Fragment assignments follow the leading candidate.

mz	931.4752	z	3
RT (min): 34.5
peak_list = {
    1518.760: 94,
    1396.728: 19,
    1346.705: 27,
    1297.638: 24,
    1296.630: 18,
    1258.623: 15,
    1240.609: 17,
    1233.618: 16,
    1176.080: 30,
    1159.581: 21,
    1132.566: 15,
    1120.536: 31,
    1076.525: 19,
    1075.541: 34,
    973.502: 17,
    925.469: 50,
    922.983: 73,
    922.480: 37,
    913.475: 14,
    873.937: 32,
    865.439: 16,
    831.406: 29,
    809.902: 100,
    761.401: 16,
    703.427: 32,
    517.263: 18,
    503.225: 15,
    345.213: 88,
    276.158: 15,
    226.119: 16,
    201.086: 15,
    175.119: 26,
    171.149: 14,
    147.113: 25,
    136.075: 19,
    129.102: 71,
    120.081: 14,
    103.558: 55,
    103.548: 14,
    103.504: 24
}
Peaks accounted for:
* 147.113 = y1
* 276.158 = y2
* 1075.541 = y18^2
* 1132.566 = y19^2
* 1176.080 = y20^2
* 201.086 = b2
* 129.102 = y1-18
* 925.469 = precursor-18^3
* 136.075 = imm(Y)
Call: EALKSNPELYAEIEEQVKAKMDEK - strong, 90%
Mods: none | Calculated monoisotopic mass: 2791.3950 Da | Matched intensity: 22% | Order not shown by the fragments: E1-A2, L3-K4, P7-D22
Looks chimeric with: YFRPAEVEQLLGDPTK [z=2] - y3 345.213, y5 517.263, y13 1396.728, b13 1518.760

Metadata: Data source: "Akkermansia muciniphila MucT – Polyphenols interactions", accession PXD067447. organism=Akkermansia muciniphila ATCC BAA-835. Experimental condition: strain: MucT (ATCC BAA-835); material: cells; medium: basal medium; treatment: vehicle control; time: 21 h. Peptides were generated by digestion with trypsin. Fragmentation by HCD; spectra measured on Orbitrap Exploris 480.